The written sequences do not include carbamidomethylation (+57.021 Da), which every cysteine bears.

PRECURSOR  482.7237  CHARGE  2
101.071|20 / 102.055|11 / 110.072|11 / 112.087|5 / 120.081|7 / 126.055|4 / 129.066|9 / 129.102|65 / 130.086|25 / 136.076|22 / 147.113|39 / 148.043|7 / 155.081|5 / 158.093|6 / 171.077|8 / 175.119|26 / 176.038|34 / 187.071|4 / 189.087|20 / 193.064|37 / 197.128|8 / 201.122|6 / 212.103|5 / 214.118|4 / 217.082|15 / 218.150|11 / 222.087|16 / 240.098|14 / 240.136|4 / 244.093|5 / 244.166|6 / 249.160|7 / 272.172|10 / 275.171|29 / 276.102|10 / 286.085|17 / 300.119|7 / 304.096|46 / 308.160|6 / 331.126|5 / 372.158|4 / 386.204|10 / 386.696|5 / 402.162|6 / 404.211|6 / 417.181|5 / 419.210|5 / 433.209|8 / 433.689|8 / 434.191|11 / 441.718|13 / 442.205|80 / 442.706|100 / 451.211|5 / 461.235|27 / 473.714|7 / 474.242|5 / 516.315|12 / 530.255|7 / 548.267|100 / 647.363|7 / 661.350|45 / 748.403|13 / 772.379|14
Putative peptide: [+27.9949]-M[+15.9949]QLSGEGAK, 0.90
Mods: formylation on the N-terminus and oxidation on M1
Calculated mass: 963.4331 Da
Precursor error: -0.3 ppm
Share of listed intensity explained: 53%
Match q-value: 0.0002
Stretches of unproven order: none
Ion assignments: 147.113 = y1 | 218.150 = y2 | 275.171 = y3 | 404.211 = y4 | 461.235 = y5 | 548.267 = y6 | 661.350 = y7 | 176.038 = b1 | 304.096 = b2 | 417.181 = b3 | 129.102 = y1-H2O | 130.086 = y1-NH3 | 201.122 = y2-NH3 | 386.204 = y4-H2O | 530.255 = y6-H2O | 772.379 = y8-NH3 | 386.696 = y8-NH3++ | 240.098 = b2-CH4SO | 286.085 = b2-H2O | 148.043 = a1 | 276.102 = a2 | 473.714 = p-H2O++ | 129.066 = int(GA) | 187.071 = int(GE) | 244.093 = int(GEG) | 331.126 = int(SGEG) | 101.071 = imm(Q) | 102.055 = imm(E)

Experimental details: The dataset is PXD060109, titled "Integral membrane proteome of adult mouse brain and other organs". This one is from Mus musculus. Experimental condition: genotype: wild type; material: skeletal muscle; extract: integral membrane fraction (carbonate-extracted); time: adult. Proteolysis was carried out with trypsin.